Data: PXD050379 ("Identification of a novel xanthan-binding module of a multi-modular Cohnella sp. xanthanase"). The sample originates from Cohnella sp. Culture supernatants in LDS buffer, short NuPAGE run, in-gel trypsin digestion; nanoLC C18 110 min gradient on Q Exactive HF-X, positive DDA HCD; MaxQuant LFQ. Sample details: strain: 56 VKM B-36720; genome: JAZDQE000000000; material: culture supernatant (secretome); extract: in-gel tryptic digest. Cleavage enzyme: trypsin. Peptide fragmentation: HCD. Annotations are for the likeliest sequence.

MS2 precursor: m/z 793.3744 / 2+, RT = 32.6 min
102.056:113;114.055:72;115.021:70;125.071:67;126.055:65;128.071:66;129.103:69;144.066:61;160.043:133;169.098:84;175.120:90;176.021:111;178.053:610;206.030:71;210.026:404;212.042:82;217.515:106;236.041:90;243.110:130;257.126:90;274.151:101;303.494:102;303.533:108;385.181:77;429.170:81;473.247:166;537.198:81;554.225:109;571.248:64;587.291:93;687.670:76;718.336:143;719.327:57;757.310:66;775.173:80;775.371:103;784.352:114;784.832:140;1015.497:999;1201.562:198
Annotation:
y(1) +R 175.120
y(4) +PNS 473.247
y(5) +N 587.291
y(6) +M 718.336
y(9) +PTV 1015.497
y(11) +GE 1201.562
b(3) +AAN 257.126
b(4) +Q 385.181
b(6) +GE 571.248
b(2)-H2O 125.071
b(6)-NH3 554.225
p-H2O(2+) 784.352
internal NQGE 429.170
Imm-E 102.056
Proposed sequence: AANQGEPTVMNPNSR
Reliability: 0.99
Other possibilities: none in contention
Mods: none
Error: +1.8 ppm
Explained intensity: 43%
Bonds covered: 7 of 14
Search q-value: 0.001
Precursor neutral mass: 1584.734 Da
Residues the ladder does not order: A1-N3, G5-E6, P7-V9, P12-S14